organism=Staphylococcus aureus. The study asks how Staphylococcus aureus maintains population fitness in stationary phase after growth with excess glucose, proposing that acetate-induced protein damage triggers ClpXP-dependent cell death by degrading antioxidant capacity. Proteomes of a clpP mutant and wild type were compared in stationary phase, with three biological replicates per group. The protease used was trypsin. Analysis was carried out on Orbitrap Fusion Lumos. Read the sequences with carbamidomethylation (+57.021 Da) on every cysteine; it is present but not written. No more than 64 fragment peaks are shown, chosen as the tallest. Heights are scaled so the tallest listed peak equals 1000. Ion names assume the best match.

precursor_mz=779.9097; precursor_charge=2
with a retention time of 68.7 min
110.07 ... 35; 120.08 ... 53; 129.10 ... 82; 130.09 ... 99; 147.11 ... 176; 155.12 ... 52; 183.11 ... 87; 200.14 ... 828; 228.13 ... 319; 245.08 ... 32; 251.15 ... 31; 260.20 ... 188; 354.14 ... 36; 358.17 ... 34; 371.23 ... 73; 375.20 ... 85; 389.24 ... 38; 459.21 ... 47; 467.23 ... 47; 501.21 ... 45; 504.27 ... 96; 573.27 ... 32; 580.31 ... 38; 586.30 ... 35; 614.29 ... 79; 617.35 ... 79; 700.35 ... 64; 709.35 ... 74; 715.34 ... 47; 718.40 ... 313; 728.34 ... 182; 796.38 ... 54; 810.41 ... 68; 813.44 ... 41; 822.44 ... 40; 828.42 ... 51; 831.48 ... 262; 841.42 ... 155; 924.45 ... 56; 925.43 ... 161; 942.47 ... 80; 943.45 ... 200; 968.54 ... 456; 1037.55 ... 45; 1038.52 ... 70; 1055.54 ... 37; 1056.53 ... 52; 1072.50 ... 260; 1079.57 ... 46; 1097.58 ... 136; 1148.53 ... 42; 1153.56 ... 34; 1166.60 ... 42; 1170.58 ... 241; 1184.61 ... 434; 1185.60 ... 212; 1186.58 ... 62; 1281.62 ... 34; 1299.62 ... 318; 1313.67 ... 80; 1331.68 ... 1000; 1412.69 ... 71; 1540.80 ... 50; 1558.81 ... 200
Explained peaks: 110.07 [imm H] | 120.08 [imm F] | 129.10 [y1-H2O] | 130.09 [y1-NH3] | 147.11 [y1] | 200.14 [a2] | 228.13 [b2] | 245.08 [int(DE)] | 251.15 [int(HL)] | 260.20 [y2] | 354.14 [int(SEH)] | 371.23 [y3-H2O] | 375.20 [b3] | 389.24 [y3] | 459.21 [int(TIDE)] | 467.23 [int(SEHL)] | 501.21 [int(FSEH)] | 504.27 [y4] | 573.27 [b5-H2O] | 617.35 [y5] | 700.35 [a6] | 718.40 [y6] | 728.34 [b6] | 831.48 [y7] | 841.42 [b7] | 924.45 [b8-H2O] | 925.43 [b8-NH3] | 942.47 [b8] | 968.54 [y8] | 1037.55 [b9-H2O] | 1038.52 [b9-NH3] | 1055.54 [b9] | 1079.57 [y9-H2O] | 1097.58 [y9] | 1153.56 [b10-NH3] | 1166.60 [y10-H2O] | 1170.58 [b10] | 1184.61 [y10] | 1281.62 [b11-H2O] | 1299.62 [b11] | 1313.67 [y11-H2O] | 1331.68 [y11] | 1412.69 [b12] | 1558.81 [precursor]
Candidate: NIFSEHLTIDEIK
Conf.: 0.99
Also possible: none in contention
PTMs: none
Calculated monoisotopic mass: 1557.8039 Da
Precursor error: +0.6 ppm
Intensity explained: 81%
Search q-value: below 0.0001
Protein: Global transcriptional regulator Spx (spx, P60378)
Protein's organism: Staphylococcus aureus
Precursor neutral mass: 1557.805 Da
Residues whose order the peaks leave open: N1-I2